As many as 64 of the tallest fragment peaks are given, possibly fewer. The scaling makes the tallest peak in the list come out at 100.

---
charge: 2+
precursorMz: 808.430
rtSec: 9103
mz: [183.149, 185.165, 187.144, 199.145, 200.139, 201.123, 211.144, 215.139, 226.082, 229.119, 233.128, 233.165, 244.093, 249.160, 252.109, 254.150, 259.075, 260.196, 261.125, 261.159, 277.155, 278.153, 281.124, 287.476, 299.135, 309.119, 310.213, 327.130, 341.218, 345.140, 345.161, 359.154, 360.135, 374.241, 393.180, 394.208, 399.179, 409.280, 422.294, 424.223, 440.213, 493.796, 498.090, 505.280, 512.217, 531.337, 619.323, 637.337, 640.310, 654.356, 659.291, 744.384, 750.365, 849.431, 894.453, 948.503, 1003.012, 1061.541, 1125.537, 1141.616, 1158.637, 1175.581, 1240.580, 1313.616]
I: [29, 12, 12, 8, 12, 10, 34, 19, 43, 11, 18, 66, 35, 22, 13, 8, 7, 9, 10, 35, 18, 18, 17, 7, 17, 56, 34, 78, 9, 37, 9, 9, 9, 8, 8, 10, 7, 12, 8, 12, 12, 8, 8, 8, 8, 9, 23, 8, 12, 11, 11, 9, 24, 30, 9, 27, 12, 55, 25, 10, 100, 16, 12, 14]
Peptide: ENTLPIVVMNMNIK [very strong]
Elemental formula: C70H122N18O21S2 | Backbone bonds with an ion: 10 of 13 | Protein: Uridylate kinase (pyrH, P59003) | Location: 205-218 | Organism: Chlorobaculum tepidum | Precursor neutral mass: 1614.845 Da | Stretches of unproven order: E1-N2, P5-I6, I13-K14
Fragment ions:
- b2-H2O, 226.08
- b2, 244.09
- y2, 260.20
- PIV internal, 310.21
- b3-H2O, 327.13
- b3, 345.14
- VMN internal, 345.16
- NMN internal, 360.14
- y3, 374.24
- PIVV internal, 409.28
- b4-H2O, 440.21
- y4, 505.28
- y5, 619.32
- y6, 750.37
- y7, 849.43
- y8, 948.50
- y10-NH3, 1141.62
- y10, 1158.64

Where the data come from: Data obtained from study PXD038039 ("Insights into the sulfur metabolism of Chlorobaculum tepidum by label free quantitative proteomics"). Sample origin: Chlorobaculum tepidum TLS. Conditions of this sample: material: whole cell lysate; time: 20 hours post incubation. enzyme=trypsin. Acquired with HCD fragmentation.